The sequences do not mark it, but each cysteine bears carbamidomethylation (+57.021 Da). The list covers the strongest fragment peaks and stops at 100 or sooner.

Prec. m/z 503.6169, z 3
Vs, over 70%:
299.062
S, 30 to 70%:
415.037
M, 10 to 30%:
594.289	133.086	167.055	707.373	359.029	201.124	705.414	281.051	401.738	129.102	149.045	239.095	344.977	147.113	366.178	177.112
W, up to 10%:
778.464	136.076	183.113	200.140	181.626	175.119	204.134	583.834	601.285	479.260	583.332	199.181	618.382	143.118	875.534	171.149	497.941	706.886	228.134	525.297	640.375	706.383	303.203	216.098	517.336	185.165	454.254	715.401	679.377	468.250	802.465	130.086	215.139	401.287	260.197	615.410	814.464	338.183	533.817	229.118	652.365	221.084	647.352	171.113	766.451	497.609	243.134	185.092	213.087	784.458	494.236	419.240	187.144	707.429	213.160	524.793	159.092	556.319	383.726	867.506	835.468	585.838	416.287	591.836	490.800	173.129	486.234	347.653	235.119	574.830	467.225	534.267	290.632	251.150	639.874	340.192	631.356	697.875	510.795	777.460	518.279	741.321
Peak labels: {"y1 +K": 147.11, "y2 +G": 204.13, "y3 +V": 303.20, "y4 +L": 416.29, "y5 +T": 517.34, "y6 +T": 618.38, "y7 +S": 705.41, "y8 +P": 802.47, "y8++": 401.74, "b2 +DI": 229.12, "b3 +H": 366.18, "b4 +L": 479.26, "b5 +D": 594.29, "b6 +L": 707.37, "y1-H2O": 129.10, "y1-NH3": 130.09, "y8-H2O": 784.46, "a2": 201.12, "a3": 338.18, "a6": 679.38, "precursor-H2O+++": 497.61, "precursor-NH3+++": 497.94}
Hits: {"DIHLDLPSTTLVGK": 0.99}
Mods: none | Calculated mass: 1507.8246 Da | Mass error: +2.8 ppm | Intensity explained: 25% | Bond coverage: 12 of 13

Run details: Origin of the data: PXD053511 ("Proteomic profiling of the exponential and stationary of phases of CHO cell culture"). The sample analysed here came from Cricetulus griseus. Sample details: strain: CHO-K1GS (non-antibody producing); material: cell pellet; medium: CD FortiCHO with 4 mM L-glutamine; treatment: cycloheximide before harvest; dose: 100 µg/ml for 5 min; time: 96 h (exponential phase). Proteins were digested with trypsin. Fragmentation by HCD; spectra measured on Orbitrap Eclipse.